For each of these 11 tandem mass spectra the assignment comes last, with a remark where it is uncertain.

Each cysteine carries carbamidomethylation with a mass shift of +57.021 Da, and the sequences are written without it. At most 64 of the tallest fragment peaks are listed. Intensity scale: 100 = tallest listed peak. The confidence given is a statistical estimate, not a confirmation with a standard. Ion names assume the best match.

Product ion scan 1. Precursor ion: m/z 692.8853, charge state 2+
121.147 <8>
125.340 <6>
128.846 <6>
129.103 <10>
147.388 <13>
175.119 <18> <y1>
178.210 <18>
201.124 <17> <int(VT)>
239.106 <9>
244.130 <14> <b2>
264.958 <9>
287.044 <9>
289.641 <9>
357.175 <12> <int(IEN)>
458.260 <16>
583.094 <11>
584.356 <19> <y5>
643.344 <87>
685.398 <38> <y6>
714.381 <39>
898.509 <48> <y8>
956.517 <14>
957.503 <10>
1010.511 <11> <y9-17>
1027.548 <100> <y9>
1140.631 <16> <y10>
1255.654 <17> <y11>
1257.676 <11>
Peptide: KDIENVTPNVVR isolated at M+1
Conf.: 99%
Alternatives: none close

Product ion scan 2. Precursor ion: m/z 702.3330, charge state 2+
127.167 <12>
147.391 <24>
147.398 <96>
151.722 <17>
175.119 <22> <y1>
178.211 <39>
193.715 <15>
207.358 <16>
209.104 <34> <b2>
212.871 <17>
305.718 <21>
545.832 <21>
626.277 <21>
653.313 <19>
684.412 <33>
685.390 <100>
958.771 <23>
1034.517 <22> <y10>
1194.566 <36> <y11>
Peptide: AHCSSAMVLAAER isolated at M+1
Conf.: 85%
Alternatives: none of these (prob. 15%)

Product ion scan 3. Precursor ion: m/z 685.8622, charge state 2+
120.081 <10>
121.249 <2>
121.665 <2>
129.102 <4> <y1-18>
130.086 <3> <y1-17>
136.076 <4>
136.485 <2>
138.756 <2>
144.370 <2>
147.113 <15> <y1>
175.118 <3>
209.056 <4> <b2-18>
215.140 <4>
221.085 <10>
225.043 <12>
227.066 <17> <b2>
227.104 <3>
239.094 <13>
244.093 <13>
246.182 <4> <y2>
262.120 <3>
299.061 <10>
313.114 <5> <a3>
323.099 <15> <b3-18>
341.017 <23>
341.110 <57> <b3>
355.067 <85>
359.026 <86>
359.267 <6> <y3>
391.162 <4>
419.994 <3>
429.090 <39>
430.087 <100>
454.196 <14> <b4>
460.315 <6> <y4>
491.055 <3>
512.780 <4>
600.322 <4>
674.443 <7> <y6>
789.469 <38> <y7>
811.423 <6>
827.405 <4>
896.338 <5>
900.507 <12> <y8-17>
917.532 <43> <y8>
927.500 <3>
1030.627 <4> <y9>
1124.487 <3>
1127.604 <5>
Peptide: EN(-nh3)NLQDTITLVK
Conf.: 55%
Alternatives: ENN(-nh3)LQDTITLVK (prob. 20%); none of these (prob. 25%)
These differ only in where the modification sits.

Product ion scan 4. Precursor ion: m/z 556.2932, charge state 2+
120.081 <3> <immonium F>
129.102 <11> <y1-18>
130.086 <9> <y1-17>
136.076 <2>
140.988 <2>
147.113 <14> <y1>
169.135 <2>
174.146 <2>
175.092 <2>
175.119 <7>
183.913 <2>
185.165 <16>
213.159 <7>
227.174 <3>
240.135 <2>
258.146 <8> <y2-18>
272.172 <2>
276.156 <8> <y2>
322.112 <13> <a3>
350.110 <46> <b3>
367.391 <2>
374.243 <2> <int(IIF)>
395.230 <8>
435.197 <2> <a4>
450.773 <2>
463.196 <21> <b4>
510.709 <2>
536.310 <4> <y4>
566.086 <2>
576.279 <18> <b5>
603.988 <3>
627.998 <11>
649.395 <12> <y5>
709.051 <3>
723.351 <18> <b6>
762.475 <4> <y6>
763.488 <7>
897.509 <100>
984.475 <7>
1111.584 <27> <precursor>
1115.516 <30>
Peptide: DN(-nh3)HIIFIEK
Conf.: 70%
Alternatives: none of these (prob. 30%)

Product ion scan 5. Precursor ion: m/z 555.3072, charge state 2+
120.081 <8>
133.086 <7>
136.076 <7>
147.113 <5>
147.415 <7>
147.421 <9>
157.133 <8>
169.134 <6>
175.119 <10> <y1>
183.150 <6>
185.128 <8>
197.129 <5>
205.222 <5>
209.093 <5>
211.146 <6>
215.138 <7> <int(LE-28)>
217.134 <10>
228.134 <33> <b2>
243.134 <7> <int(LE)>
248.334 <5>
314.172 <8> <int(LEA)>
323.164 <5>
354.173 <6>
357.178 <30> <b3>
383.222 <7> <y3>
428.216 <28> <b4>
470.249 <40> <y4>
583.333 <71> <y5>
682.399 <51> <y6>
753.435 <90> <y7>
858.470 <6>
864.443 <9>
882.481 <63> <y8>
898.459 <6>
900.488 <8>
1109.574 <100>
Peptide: (carb)-ALEAVLSAHR
Conf.: 80%
Alternatives: none of these (prob. 20%)

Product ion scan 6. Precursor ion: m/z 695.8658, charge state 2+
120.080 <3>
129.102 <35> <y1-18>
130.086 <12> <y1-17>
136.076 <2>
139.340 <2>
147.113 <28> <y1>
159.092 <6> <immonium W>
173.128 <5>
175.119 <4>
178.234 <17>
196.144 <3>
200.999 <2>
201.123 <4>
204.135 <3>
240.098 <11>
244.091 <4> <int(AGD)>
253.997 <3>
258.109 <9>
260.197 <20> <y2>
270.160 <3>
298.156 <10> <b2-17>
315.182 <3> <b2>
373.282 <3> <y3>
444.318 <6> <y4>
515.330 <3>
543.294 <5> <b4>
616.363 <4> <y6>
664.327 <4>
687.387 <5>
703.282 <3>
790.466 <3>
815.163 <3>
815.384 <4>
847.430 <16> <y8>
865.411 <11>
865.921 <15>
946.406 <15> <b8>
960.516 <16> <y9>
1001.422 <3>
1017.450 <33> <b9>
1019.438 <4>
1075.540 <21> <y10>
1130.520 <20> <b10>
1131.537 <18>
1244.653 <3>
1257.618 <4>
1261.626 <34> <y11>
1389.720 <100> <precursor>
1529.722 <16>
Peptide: KWDLCAGDAIIK isolated at M+1
Conf.: 99%
Alternatives: none close

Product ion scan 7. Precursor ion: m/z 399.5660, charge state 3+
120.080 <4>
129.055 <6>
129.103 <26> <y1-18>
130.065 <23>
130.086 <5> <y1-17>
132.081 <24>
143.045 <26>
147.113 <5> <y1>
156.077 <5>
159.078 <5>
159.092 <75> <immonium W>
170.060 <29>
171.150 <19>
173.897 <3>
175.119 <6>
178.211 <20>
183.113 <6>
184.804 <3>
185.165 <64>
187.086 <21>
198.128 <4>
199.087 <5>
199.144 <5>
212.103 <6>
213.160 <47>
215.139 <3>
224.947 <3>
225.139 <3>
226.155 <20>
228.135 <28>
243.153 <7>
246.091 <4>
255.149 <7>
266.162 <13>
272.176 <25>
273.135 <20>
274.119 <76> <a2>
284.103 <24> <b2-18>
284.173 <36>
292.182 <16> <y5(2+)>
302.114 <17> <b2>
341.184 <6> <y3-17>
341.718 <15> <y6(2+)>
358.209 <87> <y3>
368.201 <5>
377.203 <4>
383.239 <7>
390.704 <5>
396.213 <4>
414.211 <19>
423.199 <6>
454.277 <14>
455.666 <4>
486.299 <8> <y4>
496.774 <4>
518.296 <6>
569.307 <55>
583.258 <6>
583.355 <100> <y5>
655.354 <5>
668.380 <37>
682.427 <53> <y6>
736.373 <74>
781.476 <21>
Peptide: DWLVVPKPNK isolated at M+1
Conf.: 99%
Alternatives: none close

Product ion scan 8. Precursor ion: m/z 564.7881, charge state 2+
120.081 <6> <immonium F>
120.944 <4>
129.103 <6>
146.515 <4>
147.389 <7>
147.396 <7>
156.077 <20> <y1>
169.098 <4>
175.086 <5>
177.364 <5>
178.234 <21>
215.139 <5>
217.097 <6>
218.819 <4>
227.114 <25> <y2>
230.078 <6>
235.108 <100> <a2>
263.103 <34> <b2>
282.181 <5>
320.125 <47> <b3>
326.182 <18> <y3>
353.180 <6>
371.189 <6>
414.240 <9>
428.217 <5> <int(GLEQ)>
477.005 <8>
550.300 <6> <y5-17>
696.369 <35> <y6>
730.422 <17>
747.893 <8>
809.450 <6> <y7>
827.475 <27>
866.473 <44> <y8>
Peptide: DFGLEQLVAH
Conf.: 99%
Alternatives: none close

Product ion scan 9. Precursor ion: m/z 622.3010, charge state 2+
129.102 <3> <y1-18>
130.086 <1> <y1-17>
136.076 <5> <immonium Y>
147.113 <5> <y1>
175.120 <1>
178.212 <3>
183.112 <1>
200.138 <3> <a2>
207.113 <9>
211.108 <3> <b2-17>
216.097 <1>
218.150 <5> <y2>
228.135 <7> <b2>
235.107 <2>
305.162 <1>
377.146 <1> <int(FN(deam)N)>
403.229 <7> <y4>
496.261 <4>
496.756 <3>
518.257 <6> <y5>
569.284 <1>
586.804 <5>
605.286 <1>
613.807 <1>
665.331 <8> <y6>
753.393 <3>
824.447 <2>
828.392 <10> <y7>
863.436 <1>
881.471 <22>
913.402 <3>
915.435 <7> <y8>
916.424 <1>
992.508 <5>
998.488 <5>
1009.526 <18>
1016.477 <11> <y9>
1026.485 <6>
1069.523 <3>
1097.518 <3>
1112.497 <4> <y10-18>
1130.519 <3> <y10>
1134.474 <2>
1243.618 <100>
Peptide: INTSYFN(deam)NAAK
Conf.: 95%
Alternatives: none close

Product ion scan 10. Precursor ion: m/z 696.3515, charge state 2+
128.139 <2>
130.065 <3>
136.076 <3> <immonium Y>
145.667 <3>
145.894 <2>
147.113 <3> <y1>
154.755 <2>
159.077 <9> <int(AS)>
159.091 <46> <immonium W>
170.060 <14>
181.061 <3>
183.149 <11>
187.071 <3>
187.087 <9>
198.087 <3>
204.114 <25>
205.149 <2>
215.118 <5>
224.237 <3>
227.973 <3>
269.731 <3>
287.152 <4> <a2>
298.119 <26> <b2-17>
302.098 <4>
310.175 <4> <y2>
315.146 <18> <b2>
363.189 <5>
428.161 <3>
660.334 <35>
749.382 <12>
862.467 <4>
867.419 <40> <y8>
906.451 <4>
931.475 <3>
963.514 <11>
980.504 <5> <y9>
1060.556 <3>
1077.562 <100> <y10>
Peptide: WQPIGN(deam)QASVYK
Conf.: 70%
Alternatives: WQPIGNQ(deam)ASVYK (prob. 15%); none of these (prob. 15%)
These differ only in where the modification sits.

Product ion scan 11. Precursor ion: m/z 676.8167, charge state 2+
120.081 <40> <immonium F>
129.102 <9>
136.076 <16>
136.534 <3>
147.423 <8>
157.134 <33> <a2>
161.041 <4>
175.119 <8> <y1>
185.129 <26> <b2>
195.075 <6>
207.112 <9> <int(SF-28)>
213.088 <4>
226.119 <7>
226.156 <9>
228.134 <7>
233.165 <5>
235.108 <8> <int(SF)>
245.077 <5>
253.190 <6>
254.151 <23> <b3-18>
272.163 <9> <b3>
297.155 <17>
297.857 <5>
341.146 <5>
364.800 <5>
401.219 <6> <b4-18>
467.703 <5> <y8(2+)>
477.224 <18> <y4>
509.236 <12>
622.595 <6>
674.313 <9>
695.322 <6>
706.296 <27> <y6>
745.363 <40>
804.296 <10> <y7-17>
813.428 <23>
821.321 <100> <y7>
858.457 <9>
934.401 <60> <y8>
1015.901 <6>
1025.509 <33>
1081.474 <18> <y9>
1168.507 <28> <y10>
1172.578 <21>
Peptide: ALSFLN(deam)NDGNMR
Conf.: 98%
Alternatives: none close

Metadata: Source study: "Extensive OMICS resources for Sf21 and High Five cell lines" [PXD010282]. Species in the dataset: Spodoptera frugiperda and Trichoplusia ni. Digestion enzyme: trypsin. Peaks come from MaxQuant's processed lists, in which most multiply charged fragments are given as 1+.